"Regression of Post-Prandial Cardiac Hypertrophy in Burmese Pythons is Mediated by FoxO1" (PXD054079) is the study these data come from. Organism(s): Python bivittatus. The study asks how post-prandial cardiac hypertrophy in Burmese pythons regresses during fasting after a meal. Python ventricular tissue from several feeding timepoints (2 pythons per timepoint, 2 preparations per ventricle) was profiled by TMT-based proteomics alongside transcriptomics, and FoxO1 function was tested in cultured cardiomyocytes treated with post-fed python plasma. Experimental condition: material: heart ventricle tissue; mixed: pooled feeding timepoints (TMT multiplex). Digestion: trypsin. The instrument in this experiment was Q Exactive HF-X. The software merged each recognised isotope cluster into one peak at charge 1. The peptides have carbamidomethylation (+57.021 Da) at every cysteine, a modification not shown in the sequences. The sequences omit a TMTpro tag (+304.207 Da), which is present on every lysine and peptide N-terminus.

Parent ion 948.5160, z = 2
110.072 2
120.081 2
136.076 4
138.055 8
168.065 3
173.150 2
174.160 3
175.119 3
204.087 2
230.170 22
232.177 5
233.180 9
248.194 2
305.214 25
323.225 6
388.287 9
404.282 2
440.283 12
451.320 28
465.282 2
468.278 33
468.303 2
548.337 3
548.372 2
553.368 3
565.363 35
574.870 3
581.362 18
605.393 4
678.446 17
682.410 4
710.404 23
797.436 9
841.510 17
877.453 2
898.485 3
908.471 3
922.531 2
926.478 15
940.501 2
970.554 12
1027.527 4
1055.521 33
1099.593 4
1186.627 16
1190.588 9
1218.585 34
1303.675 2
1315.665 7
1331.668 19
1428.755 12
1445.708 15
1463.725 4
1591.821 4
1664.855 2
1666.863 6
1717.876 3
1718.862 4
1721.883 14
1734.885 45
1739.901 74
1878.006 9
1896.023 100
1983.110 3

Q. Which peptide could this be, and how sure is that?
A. YLESEEYINK
ID confidence: 99%

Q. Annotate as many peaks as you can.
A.
m/z 451.320: y(1)
m/z 565.363: y(2)
m/z 678.446: y(3)
m/z 841.510: y(4)
m/z 970.554: y(5)
m/z 1099.593: y(6)
m/z 1186.627: y(7)
m/z 1315.665: y(8)
m/z 1428.755: y(9)
m/z 468.278: b(1)
m/z 581.362: b(2)
m/z 710.404: b(3)
m/z 797.436: b(4)
m/z 926.478: b(5)
m/z 1055.521: b(6)
m/z 1218.585: b(7)
m/z 1331.668: b(8)
m/z 1445.708: b(9)
m/z 548.337: y(2)-NH3
m/z 908.471: b(5)-H2O
m/z 440.283: a(1)
m/z 553.368: a(2)
m/z 682.410: a(3)
m/z 898.485: a(5)
m/z 1027.527: a(6)
m/z 1190.588: a(7)
m/z 1303.675: a(8)
m/z 1896.023: parent
m/z 136.076: imm Y
m/z 305.214: intact tag